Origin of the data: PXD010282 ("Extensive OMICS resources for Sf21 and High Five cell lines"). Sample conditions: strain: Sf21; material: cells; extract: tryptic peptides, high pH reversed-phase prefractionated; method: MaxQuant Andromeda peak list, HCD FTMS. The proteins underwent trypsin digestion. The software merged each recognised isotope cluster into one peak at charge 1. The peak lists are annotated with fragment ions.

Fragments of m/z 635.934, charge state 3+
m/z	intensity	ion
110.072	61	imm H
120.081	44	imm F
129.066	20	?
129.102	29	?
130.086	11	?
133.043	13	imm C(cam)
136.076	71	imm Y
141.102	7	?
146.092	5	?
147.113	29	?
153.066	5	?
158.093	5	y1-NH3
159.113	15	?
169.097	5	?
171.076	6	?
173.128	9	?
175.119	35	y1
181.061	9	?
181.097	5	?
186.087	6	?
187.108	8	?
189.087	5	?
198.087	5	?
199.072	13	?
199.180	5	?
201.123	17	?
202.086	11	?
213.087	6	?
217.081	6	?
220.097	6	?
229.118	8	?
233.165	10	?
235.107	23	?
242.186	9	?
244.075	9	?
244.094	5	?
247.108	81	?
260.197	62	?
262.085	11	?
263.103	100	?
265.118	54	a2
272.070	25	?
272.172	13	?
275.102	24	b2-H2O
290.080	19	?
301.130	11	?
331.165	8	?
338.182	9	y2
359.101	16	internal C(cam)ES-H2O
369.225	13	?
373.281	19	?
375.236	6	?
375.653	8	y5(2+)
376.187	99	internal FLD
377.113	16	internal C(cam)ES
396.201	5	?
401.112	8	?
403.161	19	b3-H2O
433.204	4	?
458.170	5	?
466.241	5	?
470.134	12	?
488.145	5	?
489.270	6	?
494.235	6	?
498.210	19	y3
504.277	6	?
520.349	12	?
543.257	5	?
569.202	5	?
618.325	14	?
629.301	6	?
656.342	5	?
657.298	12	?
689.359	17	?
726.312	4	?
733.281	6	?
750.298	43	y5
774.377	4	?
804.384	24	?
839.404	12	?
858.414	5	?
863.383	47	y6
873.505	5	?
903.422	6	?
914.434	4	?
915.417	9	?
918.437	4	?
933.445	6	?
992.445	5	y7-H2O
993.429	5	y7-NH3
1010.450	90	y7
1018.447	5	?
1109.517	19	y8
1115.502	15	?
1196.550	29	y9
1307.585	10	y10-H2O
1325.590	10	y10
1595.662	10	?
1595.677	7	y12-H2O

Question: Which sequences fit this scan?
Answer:
1. EYQC(cam)ESVFLDHC(cam)YR	0.99